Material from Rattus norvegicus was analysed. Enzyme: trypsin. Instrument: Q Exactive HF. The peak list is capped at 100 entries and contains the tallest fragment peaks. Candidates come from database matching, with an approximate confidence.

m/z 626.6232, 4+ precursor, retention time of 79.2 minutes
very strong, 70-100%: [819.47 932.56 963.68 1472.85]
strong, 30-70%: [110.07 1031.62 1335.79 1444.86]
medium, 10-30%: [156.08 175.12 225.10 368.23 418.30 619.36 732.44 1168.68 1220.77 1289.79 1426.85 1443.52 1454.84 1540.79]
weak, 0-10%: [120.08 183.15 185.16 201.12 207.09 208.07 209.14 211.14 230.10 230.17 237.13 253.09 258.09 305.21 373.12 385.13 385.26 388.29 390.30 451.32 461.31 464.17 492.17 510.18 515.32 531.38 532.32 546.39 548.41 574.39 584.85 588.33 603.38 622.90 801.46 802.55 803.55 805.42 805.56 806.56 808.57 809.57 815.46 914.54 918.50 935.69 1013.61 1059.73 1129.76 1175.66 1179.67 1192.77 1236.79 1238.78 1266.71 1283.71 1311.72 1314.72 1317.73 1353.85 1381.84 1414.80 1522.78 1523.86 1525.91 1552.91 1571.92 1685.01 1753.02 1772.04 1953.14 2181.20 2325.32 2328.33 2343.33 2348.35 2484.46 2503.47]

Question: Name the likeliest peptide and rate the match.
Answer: [TMTpro]-IIK[TMTpro]PC[Carbamidomethyl]N[Deamidated]HVLSLSFPIR (prob. 99%)

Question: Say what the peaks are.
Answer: 932.56 y8, 963.68 b3, 1472.85 b7, 819.47 y7, 1335.79 b6, 1444.86 a7, 1031.62 y9, 110.07 imm H, 1220.77 b5, 619.36 y5, 732.44 y6, 1454.84 b7-H2O, 368.23 y3-NH3, 1168.68 y10, 1540.79 y13, 418.30 b1, 175.12 y1, 225.10 internal N[Deamidated]H-CO, 1571.92 b8, 531.38 b2, 385.26 y3, 1192.77 a5, 532.32 y4, 1283.71 y11, 305.21 tag ion, 510.18 internal PC[Carbamidomethyl]N[Deamidated]H, 935.69 a3, 373.12 internal PC[Carbamidomethyl]N[Deamidated], 120.08 imm F, 914.54 y8-H2O, 2503.47 precursor, 209.14 internal HV-CO, 1772.04 b10, 1685.01 b9, 183.15 internal PI-CO, 801.46 y7-H2O, 237.13 internal HV, 258.09 internal PC[Carbamidomethyl], 390.30 a1, 546.39 internal IK[TMTpro], 211.14 internal PI, 584.85 y10^2+, 805.42 internal K[TMTpro]PC[Carbamidomethyl]N[Deamidated], 230.10 internal PC[Carbamidomethyl]-CO, 1522.78 y13-H2O, 253.09 internal N[Deamidated]H, 201.12 internal LS, 1013.61 y9-H2O

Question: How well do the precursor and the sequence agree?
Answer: The calculated m/z comes out at 626.6233, for an error of -0.2 ppm.

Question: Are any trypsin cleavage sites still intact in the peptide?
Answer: None.